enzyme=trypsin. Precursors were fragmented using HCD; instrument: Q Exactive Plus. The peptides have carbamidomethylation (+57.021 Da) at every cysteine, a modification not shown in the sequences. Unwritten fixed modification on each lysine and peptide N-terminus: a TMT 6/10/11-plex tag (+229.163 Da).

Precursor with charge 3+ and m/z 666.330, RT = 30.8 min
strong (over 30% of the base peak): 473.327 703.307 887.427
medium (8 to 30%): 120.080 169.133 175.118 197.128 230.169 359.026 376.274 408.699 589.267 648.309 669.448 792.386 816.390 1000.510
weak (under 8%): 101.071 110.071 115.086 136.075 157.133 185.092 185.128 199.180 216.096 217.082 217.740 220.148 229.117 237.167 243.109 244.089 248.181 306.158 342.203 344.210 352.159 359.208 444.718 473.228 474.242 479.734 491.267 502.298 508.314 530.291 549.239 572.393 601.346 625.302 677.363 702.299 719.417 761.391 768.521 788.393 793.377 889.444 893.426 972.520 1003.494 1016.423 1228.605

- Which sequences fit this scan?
  NWFDTTNQLVNEMR - high

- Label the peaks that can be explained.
  y1 175.118
y2 306.158
y4 549.239
y5 648.309
y6 761.391
y7 889.444
y8 1003.494
b1 344.210
b2 530.291
b3 677.363
b4 792.386
b5 893.426
a2 502.298
immonium Q 101.071
immonium F 120.080
intact tag 230.169
Probably mixed in: EDDNIAIIDVPVPK (3+), giving y1 376.274, y2 473.327, y3 572.393, b3 589.267, y4 669.448, b4 703.307, b5 816.390, b6 887.427, b7 1000.510